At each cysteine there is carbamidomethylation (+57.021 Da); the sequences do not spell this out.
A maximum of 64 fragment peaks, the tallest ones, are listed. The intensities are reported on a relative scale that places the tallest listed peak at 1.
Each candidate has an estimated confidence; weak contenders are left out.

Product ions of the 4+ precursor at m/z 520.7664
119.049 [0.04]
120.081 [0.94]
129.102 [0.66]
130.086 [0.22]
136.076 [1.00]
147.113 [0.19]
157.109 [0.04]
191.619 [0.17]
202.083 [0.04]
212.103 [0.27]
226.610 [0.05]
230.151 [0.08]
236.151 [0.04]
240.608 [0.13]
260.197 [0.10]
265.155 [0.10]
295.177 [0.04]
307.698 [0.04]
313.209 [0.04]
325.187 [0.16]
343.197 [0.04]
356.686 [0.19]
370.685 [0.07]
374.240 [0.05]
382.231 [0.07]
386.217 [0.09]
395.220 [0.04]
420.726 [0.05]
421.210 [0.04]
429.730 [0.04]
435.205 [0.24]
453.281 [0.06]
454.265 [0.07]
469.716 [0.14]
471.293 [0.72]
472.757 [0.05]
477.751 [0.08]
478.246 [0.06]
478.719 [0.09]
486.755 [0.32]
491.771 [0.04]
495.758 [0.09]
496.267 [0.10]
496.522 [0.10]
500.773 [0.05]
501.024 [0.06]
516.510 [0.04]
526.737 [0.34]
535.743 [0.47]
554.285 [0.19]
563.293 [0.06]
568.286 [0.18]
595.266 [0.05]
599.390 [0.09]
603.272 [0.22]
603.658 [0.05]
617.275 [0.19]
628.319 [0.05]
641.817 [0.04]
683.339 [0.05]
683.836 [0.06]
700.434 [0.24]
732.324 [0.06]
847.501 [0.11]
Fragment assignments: 147.113 = y1 +K, 260.197 = y2 +L, 374.240 = y3 +N, 471.293 = y4 +P, 236.151 = y4 2+, 599.390 = y5 +K, 700.434 = y6 +T, 847.501 = y7 +F, 313.209 = b2 +RR, 157.109 = b2 2+, 240.608 = b3 2+ +S[Phospho], 370.685 = b5 2+ +FL, 435.205 = b6 2+ +E, 478.719 = b7 2+ +S, 535.743 = b8 2+ +N, 617.275 = b9 2+ +Y, 129.102 = y1-H2O, 130.086 = y1-NH3, 453.281 = y4-H2O, 454.265 = y4-NH3, 382.231 = b3-H3PO4, 191.619 = b3-H3PO4 2+, 265.155 = b4-H3PO4 2+, 386.217 = b6-H3PO4 2+, 429.730 = b7-H3PO4 2+, 469.716 = b7-H2O 2+, 486.755 = b8-H3PO4 2+, 526.737 = b8-H2O 2+, 568.286 = b9-H3PO4 2+, 641.817 = b10-H3PO4 2+, 732.324 = b11-H2O 2+, 496.267 = precursor-H3PO4 4+, 516.510 = precursor-NH3 4+, 202.083 = internal SN, 212.103 = internal PN, 230.151 = internal TK, 325.187 = internal PNL, 120.081 = F immonium, 136.076 = Y immonium, 496.522 = precursor-H3PO4 4+ iso1
Interpretation: RRS[Phospho]FLESNYFTKPNLK (confidence 99%)
Formula: C91H143N26O28P
Theoretical neutral mass: 2079.0303 Da
Matched intensity: 83%
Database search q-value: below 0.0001
Neutral mass: 2079.036 Da
Order not shown by the fragments: F4-L5

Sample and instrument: Biological source: Homo sapiens. The sample: health: multiple myeloma; strain: AMO-1; extract: phosphopeptide enrichment (Fe3+-IMAC). Digest: trypsin. Recorded with HCD fragmentation (instrument: Q Exactive Plus).